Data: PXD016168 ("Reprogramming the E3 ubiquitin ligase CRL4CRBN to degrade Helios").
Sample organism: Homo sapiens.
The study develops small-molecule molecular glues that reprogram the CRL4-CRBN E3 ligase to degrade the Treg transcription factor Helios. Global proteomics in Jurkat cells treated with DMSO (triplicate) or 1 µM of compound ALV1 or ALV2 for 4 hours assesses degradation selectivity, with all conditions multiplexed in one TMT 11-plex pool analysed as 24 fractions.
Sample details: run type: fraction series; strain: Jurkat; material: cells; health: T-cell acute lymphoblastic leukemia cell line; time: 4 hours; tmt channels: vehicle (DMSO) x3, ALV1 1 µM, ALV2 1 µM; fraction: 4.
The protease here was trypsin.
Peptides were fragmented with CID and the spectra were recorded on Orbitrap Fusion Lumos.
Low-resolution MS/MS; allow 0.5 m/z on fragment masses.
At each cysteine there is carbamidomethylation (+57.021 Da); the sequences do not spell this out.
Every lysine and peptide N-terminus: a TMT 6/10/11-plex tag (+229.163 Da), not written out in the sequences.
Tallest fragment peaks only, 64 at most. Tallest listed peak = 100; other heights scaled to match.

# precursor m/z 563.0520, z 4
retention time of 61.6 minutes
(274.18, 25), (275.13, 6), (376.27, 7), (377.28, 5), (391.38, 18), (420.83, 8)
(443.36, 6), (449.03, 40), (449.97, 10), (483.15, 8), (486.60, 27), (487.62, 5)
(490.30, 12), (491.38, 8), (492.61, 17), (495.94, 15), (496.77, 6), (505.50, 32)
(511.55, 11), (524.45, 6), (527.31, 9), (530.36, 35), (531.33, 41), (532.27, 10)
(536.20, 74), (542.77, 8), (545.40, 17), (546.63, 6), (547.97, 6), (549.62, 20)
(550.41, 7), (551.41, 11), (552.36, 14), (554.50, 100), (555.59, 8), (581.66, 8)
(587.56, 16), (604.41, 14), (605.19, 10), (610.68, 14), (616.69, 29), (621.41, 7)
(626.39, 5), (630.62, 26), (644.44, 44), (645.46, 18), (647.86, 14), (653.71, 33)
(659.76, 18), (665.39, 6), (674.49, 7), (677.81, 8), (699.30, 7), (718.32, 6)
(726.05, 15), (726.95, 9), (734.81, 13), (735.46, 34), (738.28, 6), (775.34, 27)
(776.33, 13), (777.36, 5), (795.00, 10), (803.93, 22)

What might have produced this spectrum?
ISTIHDILHSQGNNSEVR
Reliability: very high, 99%
Not ruled out: none in contention

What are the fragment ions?
274.18	y2
391.38	b5²⁺
449.03	b6²⁺
490.30	y4
495.94	y9²⁺
505.50	b7²⁺
531.33	b3
532.27	b3 iso1
536.20	y14³⁺
604.41	y5
626.39	b4-H2O
644.44	b4
645.46	b4 iso1
718.32	y6
734.81	y13²⁺
775.34	y7
776.33	y7 iso1